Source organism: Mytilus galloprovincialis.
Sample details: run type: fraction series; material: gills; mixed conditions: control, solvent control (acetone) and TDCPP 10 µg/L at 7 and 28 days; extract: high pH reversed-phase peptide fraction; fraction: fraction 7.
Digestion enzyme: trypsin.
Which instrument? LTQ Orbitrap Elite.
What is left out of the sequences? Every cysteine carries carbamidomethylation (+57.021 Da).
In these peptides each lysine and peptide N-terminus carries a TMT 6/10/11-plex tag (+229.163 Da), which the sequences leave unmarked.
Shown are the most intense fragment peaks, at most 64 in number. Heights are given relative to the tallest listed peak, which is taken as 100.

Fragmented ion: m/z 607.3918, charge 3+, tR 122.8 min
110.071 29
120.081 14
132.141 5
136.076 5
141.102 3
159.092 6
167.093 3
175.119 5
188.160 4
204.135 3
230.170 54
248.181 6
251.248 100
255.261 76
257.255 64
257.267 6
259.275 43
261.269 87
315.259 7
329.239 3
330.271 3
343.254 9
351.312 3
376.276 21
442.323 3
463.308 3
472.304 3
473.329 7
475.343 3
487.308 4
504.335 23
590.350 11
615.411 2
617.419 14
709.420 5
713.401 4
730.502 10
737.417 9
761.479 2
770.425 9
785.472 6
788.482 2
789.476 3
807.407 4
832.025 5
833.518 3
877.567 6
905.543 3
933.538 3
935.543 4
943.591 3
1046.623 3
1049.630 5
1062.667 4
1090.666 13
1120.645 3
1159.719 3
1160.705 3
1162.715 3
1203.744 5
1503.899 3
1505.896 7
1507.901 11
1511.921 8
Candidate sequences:
#1 LKNEFLIQK - 0.99
Theoretical neutral mass: 1819.1540 Da
Precursor mass error: -0.2 ppm
Explained intensity: 24%
Protein match: MICOS complex subunit MIC60 (MGAL_10B032260, A0A8B6F587)
Location: 422-430
Organism: Mytilus galloprovincialis
Fragment matches: {"120.081": "imm(F)", "230.170": "tag ion", "315.259": "a_1", "343.254": "b_1", "376.276": "y_1", "472.304": "b_4^2+", "487.308": "y_2-NH3", "504.335": "y_2", "617.419": "y_3", "730.502": "y_4", "877.567": "y_5", "943.591": "b_4", "1062.667": "a_5", "1090.666": "b_5", "1203.744": "b_6"}